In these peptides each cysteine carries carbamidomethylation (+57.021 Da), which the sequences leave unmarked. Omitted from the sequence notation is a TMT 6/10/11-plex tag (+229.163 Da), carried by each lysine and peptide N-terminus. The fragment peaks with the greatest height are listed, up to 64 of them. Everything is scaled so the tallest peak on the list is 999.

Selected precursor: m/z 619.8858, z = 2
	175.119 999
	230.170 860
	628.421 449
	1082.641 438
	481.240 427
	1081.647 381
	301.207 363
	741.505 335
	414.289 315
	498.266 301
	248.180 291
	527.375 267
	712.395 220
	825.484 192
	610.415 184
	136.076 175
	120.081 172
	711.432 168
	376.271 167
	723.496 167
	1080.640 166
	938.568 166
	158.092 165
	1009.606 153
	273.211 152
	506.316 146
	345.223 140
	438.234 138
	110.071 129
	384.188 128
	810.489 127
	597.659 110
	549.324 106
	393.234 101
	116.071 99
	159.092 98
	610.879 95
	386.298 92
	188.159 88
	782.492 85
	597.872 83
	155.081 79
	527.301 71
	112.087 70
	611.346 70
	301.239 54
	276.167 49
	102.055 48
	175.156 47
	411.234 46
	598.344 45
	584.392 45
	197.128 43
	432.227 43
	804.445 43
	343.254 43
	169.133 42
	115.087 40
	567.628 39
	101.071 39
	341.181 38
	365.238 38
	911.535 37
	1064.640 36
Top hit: ALLTLPPER
Match confidence: very strong
Chemical formula: C54[13C]4H100N13[15N]O15
Calculated mass: 1237.7597 Da
Error: -2.2 ppm
Bond coverage: 6 of 8
Organism: Qipengyuania flava
Residues the ladder does not order: P6-E8
Marked peaks:
	175.119 999 = y_1
	230.170 860 = intact tag
	628.421 449 = b_4
	1082.641 438 = ?
	481.240 427 = y_4-17
	1081.647 381 = ?
	301.207 363 = b_1
	741.505 335 = b_5
	414.289 315 = b_2
	498.266 301 = y_4
	248.180 291 = ?
	527.375 267 = b_3
	712.395 220 = y_6
	825.484 192 = y_7
	610.415 184 = b_4-18
	136.076 175 = ?
	120.081 172 = ?
	711.432 168 = ?
	376.271 167 = ?
	723.496 167 = b_5-18
	1080.640 166 = ?
	938.568 166 = y_8
	158.092 165 = y_1-17
	1009.606 153 = ?
	273.211 152 = a_1
	506.316 146 = ?
	345.223 140 = ?
	438.234 138 = ?
	110.071 129 = ?
	384.188 128 = y_3-17
	810.489 127 = ?
	597.659 110 = ?
	549.324 106 = ?
	393.234 101 = ?
	116.071 99 = ?
	159.092 98 = ?
	610.879 95 = parent-18^2+
	386.298 92 = a_2
	188.159 88 = ?
	782.492 85 = ?
	597.872 83 = ?
	155.081 79 = ?
	527.301 71 = ?
	112.087 70 = imm. R-17
	611.346 70 = y_5
	301.239 54 = ?
	276.167 49 = ?
	102.055 48 = imm. E
	175.156 47 = ?
	411.234 46 = ?
	598.344 45 = ?
	584.392 45 = ?
	197.128 43 = ?
	432.227 43 = ?
	804.445 43 = ?
	343.254 43 = ?
	169.133 42 = ?
	115.087 40 = ?
	567.628 39 = ?
	101.071 39 = ?
	341.181 38 = ?
	365.238 38 = ?
	911.535 37 = ?
	1064.640 36 = b_8

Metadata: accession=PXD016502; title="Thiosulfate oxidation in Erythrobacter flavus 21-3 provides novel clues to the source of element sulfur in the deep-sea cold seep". Species: Qipengyuania flava. Sample details: strain: 21-3; genome: CP032228; material: cells; genotype: wild type; medium: 2216E marine broth in artificial seawater. Digestion of the proteins employed trypsin. Setup: Q Exactive Plus, HCD.